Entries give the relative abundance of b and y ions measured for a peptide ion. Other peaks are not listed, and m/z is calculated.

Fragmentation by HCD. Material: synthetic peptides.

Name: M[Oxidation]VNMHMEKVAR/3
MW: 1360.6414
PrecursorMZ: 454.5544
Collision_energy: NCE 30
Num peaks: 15
175.119 48 y1
246.156 23 y2
247.111 12 b2
345.224 48 y3
361.154 4 b3
367.205 27 y6(2+)
435.734 92 y7(2+)
473.319 54 y4
492.194 13 b4
501.255 38 y8(2+)
558.276 100 y9(2+)
602.362 69 y5
607.810 39 y10(2+)
733.403 77 y6
870.461 28 y7

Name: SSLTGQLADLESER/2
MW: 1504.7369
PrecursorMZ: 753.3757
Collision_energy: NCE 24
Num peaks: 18
175.119 27 y1
288.155 11 b3
389.203 46 b4
391.194 28 y3
410.196 13 y7(2+)
520.236 19 y4
574.283 23 b6
609.802 19 y11(2+)
633.320 23 y5
666.344 36 y12(2+)
687.367 22 b7
748.347 63 y6
758.404 21 b8
819.384 100 y7
932.468 79 y8
1060.527 31 y9
1117.548 89 y10
1218.596 40 y11

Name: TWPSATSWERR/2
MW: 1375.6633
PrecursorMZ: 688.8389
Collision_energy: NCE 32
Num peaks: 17
175.119 14 y1
288.134 19 b2
331.220 14 y2
417.714 1 y6(2+)
453.233 2 y7(2+)
496.749 1 y8(2+)
545.275 100 y9(2+)
638.315 8 y10(2+)
646.342 2 y4
731.336 1 b7
733.374 2 y5
834.422 3 y6
905.459 1 y7
992.491 3 y8
1046.458 1 b9
1089.544 21 y9
1202.559 3 b10

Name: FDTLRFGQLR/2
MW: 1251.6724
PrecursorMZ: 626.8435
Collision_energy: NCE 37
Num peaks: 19
175.119 34 y1
263.103 23 b2
288.203 3 y2
364.150 12 b3
388.730 3 y6(2+)
416.262 2 y3
445.272 5 y7(2+)
473.283 15 y4
477.234 1 b4
483.246 1 b8(2+)
495.796 100 y8(2+)
553.309 4 y9(2+)
620.352 35 y5
633.336 6 b5
776.453 1 y6
780.404 1 b6
837.425 3 b7
965.484 10 b8
1078.568 3 b9

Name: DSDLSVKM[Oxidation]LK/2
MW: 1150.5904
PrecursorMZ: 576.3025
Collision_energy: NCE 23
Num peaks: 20
147.113 25 y1
203.066 12 b2
260.197 11 y2
318.093 70 b3
361.217 6 y6(2+)
407.232 19 y3
417.760 69 y7(2+)
431.177 21 b4
446.708 3 b8(2+)
475.273 50 y8(2+)
518.209 13 b5
518.789 100 y9(2+)
535.327 35 y4
617.278 5 b6
634.396 26 y5
721.428 80 y6
834.512 16 y7
892.408 8 b8
949.539 10 y8
1005.492 18 b9

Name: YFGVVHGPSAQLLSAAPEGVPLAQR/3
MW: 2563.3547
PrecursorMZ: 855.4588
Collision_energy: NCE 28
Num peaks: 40
175.119 2 y1
292.679 2 y5(2+)
303.178 1 y2
311.139 2 b2
368.160 2 b3
374.215 1 y3
435.246 1 y8(2+)
467.229 2 b4
483.772 40 y9(2+)
508.253 1 b10(2+)
519.291 6 y10(2+)
566.297 1 b5
572.283 11 b11(2+)
584.352 34 y5
628.825 16 b12(2+)
683.420 3 y6
685.367 7 b13(2+)
703.356 2 b6
728.883 5 b14(2+)
740.441 12 y7
760.378 1 b7
764.401 4 b15(2+)
799.920 4 b16(2+)
869.484 5 y8
941.478 2 b19(2+)
944.462 2 b9
966.537 100 y9
1015.500 2 b10
1037.574 14 y10
1108.611 5 y11
1127.619 2 y23(2+)
1143.558 7 b11
1195.629 10 b24(2+)
1195.643 10 y12
1256.642 7 b12
1308.727 2 y13
1369.726 3 b13
1456.758 1 b14
1527.795 2 b15
1598.833 8 b16

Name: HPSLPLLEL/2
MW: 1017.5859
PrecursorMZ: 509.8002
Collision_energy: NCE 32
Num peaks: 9
132.102 48 y1
235.119 51 b2
261.145 8 y2
266.648 17 b5(2+)
322.151 5 b3
435.235 36 b4
645.372 100 b6
758.456 53 b7
887.499 27 b8